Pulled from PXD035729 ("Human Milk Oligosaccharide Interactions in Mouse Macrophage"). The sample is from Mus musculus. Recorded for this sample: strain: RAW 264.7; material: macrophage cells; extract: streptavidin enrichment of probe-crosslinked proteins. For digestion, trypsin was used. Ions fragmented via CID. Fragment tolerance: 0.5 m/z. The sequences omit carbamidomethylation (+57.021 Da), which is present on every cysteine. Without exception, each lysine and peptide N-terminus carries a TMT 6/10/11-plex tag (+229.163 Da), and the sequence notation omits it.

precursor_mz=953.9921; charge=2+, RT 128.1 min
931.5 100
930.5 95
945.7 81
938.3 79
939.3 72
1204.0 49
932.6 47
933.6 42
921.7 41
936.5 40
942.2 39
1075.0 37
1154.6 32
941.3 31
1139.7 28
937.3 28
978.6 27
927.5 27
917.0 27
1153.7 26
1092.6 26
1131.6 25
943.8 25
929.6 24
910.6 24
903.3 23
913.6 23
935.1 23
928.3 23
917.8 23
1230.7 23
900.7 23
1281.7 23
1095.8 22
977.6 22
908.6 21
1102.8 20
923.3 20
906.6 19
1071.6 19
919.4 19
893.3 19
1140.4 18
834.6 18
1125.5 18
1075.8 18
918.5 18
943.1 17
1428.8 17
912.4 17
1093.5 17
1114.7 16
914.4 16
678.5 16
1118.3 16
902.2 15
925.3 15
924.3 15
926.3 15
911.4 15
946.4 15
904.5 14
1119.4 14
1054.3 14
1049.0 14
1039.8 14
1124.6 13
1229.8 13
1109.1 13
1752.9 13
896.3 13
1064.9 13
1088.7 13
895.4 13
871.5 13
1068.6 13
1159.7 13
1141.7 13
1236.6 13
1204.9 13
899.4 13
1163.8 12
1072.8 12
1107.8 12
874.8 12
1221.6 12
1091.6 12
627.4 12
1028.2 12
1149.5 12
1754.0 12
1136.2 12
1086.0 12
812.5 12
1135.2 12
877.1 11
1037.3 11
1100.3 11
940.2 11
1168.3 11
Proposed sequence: none found